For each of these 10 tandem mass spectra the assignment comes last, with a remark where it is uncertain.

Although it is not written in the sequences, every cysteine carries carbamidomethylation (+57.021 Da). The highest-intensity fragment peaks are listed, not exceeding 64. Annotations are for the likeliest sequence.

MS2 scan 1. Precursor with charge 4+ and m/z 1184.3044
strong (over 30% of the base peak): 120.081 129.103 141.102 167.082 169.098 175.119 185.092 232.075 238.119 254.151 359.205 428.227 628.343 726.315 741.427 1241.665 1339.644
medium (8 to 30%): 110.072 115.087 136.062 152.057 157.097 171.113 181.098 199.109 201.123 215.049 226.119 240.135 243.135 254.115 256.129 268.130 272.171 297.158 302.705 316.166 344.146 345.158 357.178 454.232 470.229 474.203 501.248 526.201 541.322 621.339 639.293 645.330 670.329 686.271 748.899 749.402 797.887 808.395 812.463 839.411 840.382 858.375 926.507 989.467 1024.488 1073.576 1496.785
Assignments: no assignments
Candidate: unassigned

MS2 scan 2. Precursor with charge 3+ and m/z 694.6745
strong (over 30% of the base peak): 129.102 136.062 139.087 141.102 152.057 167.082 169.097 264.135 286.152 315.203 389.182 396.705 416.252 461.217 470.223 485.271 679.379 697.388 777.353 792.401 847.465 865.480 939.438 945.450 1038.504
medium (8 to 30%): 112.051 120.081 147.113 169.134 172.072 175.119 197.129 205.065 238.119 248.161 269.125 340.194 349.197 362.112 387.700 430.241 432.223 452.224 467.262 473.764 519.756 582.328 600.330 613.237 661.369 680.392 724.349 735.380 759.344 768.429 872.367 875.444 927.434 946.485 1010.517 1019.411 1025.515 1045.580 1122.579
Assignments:
y1-H2O: 129.102
int(PA-CO): 141.102
y1: 147.113
int(PA): 169.097
int(VP-CO): 169.134
int(VP): 197.129
int(GM(+15.99)): 205.065
y2: 248.161
b2-NH3: 269.125
b2: 286.152
y7-H3PO4++: 340.194
int(PPS(+79.97)): 362.112
b8-H2O++: 387.700
y7++: 389.182
b8++: 396.705
y4: 416.252
b4-H2O: 452.224
b9-H2O++: 461.217
y5-H3PO4: 485.271
b10++: 519.756
y6-H3PO4: 582.328
y7-H3PO4: 679.379
y7-H3PO4 M+1: 680.392
b7: 735.380
y7-H2O: 759.344
y7: 777.353
b8: 792.401
y9-H3PO4: 847.465
b9-CH4SO: 875.444
y9-H2O: 927.434
b9: 939.438
y9: 945.450
a10: 1010.517
b10: 1038.504
Candidate: ERPSPPAGM(+15.99)VVPAPPS(+79.97)PATK (prob. 0.99)
Monoisotopic mass: 2081.0017 Da; Cleavages seen: 10 of 19

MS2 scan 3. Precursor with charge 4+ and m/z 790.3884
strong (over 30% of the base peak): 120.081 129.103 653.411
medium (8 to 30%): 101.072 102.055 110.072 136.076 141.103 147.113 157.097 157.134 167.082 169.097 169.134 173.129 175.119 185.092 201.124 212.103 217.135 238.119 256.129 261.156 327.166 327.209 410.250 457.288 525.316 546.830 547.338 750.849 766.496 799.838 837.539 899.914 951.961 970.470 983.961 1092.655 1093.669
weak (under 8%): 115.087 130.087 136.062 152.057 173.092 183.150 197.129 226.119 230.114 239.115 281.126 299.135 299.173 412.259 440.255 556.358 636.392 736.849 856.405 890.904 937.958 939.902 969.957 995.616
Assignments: no assignments
Candidate: none found

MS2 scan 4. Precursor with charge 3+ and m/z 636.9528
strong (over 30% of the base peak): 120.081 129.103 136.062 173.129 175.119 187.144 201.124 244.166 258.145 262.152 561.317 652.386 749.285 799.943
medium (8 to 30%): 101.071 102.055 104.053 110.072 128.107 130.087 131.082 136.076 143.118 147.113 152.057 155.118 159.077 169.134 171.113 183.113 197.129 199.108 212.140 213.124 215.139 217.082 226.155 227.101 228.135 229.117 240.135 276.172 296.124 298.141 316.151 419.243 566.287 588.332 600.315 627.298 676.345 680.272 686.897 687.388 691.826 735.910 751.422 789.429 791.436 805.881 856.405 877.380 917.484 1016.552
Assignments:
imm E: 102.055
imm F: 120.081
a2: 173.129
y1: 175.119
b2-H2O: 183.113
b2: 201.124
y2: 262.152
b3-H2O: 298.141
b3: 316.151
y10-H3PO4++: 627.298
y5: 680.272
y11-H3PO4++: 691.826
y6-H3PO4: 749.285
y13-H3PO4++: 805.881
y14-H3PO4++: 856.405
y7-H3PO4: 877.380
Candidate: VTDIETFKKS(+79.97)CEESR (prob. 0.98)
Monoisotopic mass: 1907.8336 Da; Cleavages seen: 5 of 14

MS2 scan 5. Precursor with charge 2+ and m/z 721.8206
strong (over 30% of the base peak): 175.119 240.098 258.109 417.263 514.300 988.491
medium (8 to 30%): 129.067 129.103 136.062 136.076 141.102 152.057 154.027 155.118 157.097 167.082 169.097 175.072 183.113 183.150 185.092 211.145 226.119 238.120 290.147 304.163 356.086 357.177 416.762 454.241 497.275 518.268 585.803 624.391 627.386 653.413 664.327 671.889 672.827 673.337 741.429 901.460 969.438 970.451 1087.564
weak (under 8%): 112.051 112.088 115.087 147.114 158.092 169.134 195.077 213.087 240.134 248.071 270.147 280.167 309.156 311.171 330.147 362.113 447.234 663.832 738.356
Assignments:
imm R-NH3: 112.088
y1-NH3: 158.092
b2: 175.072
y1: 175.119
int(IP-CO): 183.150
int(IP): 211.145
int(SC): 248.071
b3-H3PO4: 258.109
y2: 304.163
b3: 356.086
b4-H3PO4: 357.177
int(SCN): 362.113
y4-NH3: 497.275
y4: 514.300
y10-H3PO4++: 585.803
y5: 627.386
y6: 741.429
y7: 901.460
y8: 988.491
y9: 1087.564
Candidate: SST(+79.97)VSCNIPIER (prob. 0.80) or SS(+79.97)TVSCNIPIER (prob. 0.10) or S(+79.97)STVSCNIPIER (prob. 0.05)
The doubt is over which residue is modified.

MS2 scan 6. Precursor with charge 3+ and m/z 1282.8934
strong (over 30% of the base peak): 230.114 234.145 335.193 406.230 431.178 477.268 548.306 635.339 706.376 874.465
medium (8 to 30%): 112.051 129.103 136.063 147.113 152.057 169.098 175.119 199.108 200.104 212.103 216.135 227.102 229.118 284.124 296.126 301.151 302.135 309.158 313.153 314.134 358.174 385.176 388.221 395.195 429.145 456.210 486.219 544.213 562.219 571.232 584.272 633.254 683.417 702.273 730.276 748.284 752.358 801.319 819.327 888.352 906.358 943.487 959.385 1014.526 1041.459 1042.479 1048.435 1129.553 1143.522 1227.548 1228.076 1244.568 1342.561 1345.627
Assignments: no assignments
Candidate: unassigned

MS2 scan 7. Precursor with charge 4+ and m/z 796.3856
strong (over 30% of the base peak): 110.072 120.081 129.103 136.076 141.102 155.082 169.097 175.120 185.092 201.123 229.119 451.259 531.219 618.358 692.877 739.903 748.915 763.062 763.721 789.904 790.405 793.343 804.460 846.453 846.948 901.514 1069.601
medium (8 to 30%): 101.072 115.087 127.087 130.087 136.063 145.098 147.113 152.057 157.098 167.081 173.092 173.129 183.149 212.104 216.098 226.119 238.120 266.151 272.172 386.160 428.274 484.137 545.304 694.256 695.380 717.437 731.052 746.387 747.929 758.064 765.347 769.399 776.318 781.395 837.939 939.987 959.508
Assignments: no assignments
Candidate: unassigned

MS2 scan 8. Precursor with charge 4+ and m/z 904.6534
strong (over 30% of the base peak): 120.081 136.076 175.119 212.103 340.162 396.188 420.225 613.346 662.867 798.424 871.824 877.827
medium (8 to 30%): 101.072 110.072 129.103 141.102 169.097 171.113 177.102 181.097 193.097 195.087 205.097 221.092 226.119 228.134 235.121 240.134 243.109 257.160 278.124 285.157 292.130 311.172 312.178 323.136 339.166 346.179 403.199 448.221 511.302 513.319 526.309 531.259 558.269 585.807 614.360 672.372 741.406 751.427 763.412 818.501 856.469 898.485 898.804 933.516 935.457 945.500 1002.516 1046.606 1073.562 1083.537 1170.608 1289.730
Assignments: no assignments
Candidate: no peptide assigned

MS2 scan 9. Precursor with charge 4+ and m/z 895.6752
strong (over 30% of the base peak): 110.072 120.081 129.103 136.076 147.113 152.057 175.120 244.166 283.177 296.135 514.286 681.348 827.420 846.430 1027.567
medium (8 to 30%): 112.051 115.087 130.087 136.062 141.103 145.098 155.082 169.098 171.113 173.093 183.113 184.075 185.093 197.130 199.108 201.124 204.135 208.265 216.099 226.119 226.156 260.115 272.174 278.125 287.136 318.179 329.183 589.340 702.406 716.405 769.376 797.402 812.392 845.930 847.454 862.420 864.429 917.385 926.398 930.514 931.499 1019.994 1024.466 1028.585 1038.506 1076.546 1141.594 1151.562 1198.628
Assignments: no assignments
Candidate: unidentified

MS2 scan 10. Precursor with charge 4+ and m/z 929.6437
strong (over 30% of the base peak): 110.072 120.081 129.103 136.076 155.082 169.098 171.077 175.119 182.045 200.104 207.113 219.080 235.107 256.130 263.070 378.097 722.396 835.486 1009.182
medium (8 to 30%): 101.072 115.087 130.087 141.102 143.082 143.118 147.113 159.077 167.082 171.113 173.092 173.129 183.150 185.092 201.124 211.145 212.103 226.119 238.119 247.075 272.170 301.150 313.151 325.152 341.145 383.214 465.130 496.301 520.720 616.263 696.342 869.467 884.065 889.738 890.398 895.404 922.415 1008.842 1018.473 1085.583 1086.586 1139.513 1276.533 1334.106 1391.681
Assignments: no assignments
Candidate: no confident match

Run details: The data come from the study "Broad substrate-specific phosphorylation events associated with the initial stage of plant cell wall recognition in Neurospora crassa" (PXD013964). The origin of the sample is Neurospora crassa. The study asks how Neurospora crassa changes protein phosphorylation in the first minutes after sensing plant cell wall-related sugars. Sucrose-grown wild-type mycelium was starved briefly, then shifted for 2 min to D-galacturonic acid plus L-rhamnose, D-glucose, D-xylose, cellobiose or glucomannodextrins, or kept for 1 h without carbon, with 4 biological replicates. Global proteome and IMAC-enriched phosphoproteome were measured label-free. Spectra were acquired on Q Exactive.